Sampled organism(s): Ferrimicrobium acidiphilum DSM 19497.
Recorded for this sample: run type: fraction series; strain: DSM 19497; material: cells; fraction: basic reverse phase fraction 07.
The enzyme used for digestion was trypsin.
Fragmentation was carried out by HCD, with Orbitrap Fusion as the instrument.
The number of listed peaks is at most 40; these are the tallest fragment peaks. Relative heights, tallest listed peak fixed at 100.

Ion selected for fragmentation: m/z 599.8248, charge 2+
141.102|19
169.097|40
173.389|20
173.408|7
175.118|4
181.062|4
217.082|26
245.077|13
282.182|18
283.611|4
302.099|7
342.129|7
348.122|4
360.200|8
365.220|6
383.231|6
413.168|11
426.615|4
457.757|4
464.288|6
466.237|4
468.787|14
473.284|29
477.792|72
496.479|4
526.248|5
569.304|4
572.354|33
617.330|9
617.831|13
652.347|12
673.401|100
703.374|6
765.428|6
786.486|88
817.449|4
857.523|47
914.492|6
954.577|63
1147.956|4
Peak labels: internal PA-CO at 141.10 | internal PA at 169.10 | y1 at 175.12 | a2 at 217.08 | b2 at 245.08 | internal PAL at 282.18 | b3 at 342.13 | y3 at 360.20 | internal PALT at 383.23 | b4 at 413.17 | y9-H2O^2 at 468.79 | y4 at 473.28 | y9^2 at 477.79 | b5 at 526.25 | y5 at 572.35 | y6 at 673.40 | y7 at 786.49 | y8 at 857.52 | y9 at 954.58
Assignment: DEPALTVLNAR
Confidence: 0.99
PTMs: none
Molecular formula: C51H87N15O18
Calculated monoisotopic mass: 1197.6354 Da
Explained intensity: 81%
Cleavages seen: 8 of 10
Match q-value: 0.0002
Organism: Ferrimicrobium acidiphilum
Precursor neutral mass: 1197.635 Da
Stretches of unproven order: D1-E2, N9-A10